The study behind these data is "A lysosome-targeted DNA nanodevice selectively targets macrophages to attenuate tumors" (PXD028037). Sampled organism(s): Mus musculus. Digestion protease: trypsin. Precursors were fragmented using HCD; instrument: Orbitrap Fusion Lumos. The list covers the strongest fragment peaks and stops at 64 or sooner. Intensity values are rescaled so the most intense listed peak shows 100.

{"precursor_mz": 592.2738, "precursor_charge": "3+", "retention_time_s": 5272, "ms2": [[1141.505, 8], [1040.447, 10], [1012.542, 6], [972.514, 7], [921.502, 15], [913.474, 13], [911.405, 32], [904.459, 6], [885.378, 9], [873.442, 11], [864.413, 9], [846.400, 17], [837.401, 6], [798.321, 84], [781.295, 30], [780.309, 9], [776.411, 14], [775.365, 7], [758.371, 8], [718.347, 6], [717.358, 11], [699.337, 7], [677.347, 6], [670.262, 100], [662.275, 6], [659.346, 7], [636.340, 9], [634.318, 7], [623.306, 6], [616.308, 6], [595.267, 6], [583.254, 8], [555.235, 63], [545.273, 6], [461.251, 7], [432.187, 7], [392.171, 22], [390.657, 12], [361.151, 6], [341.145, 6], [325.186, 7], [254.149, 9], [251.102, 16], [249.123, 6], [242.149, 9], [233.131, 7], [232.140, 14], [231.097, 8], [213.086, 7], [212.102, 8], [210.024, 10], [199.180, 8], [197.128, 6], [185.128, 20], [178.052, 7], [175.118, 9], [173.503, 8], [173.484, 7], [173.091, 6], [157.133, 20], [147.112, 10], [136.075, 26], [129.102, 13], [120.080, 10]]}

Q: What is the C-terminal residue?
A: R = arginine.

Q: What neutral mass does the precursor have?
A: Subtract 1.00728 from the m/z and multiply the result by 3: 1773.800 Da.

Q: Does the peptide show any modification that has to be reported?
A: Yes, carbamidomethylation on C14.

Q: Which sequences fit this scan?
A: LASAYGATELQDYC(+57.02)GR
Assignment confidence: very high, 99%

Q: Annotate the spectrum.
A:
* 136.075 = Y immonium
* 157.133 = a(2)
* 173.091 = int(AT)
* 175.118 = y(1)
* 185.128 = b(2)
* 213.086 = int(TE-H2O)
* 231.097 = int(TE)
* 232.140 = y(2)
* 242.149 = int(LQ)
* 254.149 = b(3)-H2O
* 325.186 = b(4)-H2O
* 390.657 = y(6)-H2O^2+
* 392.171 = y(3)
* 545.273 = b(6)-H2O
* 555.235 = y(4)
* 616.308 = b(7)-H2O
* 634.318 = b(7)
* 670.262 = y(5)
* 717.358 = b(8)-H2O
* 780.309 = y(6)-H2O
* 781.295 = y(6)-NH3
* 798.321 = y(6)
* 846.400 = b(9)-H2O
* 864.413 = b(9)
* 911.405 = y(7)
* 1040.447 = y(8)
* 1141.505 = y(9)

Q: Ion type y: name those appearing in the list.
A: y1, y2, y3, y4, y5, y6, y7, y8 and y9.